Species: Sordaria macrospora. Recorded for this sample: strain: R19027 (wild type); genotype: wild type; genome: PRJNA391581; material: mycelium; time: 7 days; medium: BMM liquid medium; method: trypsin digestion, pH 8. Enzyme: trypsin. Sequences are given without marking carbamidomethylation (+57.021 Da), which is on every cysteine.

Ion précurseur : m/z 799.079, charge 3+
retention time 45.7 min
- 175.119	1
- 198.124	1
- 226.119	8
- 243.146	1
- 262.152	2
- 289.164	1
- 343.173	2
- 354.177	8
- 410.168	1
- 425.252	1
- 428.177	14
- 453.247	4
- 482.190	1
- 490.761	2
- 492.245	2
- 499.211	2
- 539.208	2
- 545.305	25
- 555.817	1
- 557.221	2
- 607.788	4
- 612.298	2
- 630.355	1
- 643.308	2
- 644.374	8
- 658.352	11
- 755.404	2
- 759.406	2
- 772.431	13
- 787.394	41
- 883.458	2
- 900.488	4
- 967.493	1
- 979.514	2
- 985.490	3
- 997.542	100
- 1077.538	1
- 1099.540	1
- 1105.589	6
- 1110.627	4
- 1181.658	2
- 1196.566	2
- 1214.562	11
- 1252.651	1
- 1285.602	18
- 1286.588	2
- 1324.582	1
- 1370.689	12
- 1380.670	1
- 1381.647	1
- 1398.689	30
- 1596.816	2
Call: RADTTIEPTNDALPQQVPSVSR
Match confidence: secure, 99%
Modifications: none
Calculated mass: 2394.2139 Da
Share of listed intensity explained: 91%
Protein's organism: Sordaria macrospora
Residues the ladder does not order: R1-D3, T4-I6, P8-T9, P18-V20
Assigned peaks: 175.119: y1; 198.124: internal PQ-CO; 226.119: internal PQ; 262.152: y2; 343.173: b3; 354.177: internal PQQ; 428.177: internal PTND; 453.247: internal PQQV; 490.761: y9-NH3^2; 499.211: internal PTNDA; 545.305: y5; 555.817: y10^2; 607.788: b11^2; 612.298: internal PTNDAL; 630.355: a6; 643.308: b12^2; 644.374: y6; 658.352: b6; 755.404: y7-NH3; 772.431: y7; 787.394: b7; 883.458: y8-NH3; 900.488: y8; 967.493: b9-H2O; 985.490: b9; 997.542: y9; 1099.540: b10; 1110.627: y10; 1181.658: y11; 1214.562: b11; 1285.602: b12; 1370.689: a13; 1380.670: b13-H2O; 1398.689: b13